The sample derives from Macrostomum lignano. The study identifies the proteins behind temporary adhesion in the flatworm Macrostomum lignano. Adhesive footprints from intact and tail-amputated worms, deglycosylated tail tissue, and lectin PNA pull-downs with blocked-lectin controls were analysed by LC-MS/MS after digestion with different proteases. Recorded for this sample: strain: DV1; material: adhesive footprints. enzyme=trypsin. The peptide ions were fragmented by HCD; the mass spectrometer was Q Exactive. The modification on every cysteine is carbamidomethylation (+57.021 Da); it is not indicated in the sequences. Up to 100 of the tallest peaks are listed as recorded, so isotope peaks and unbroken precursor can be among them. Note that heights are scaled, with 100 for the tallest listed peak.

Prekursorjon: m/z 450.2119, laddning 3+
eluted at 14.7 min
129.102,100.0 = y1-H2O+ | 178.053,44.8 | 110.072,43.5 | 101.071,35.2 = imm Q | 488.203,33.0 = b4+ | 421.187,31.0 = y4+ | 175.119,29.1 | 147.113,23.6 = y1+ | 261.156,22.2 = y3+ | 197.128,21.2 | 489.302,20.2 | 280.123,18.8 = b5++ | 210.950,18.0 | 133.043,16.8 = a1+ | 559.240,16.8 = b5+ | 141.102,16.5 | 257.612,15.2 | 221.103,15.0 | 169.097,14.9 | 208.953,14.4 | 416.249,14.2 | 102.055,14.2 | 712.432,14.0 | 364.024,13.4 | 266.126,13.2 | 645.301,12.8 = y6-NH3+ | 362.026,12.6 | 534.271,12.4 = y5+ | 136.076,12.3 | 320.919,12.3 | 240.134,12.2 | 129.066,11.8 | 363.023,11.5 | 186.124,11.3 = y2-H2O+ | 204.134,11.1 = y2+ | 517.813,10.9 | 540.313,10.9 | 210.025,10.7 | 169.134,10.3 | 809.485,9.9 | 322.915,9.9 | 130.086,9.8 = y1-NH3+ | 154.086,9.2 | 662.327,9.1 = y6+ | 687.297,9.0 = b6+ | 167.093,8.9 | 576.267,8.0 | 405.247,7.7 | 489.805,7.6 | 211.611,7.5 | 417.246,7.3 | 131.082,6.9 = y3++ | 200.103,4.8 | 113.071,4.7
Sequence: CRGNAQQICGGK, 99%
Modified residues: only the fixed ones
Error: +0.2 ppm
Matched intensity: 42%
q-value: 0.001
Order not fixed by the main ion series: C1-N4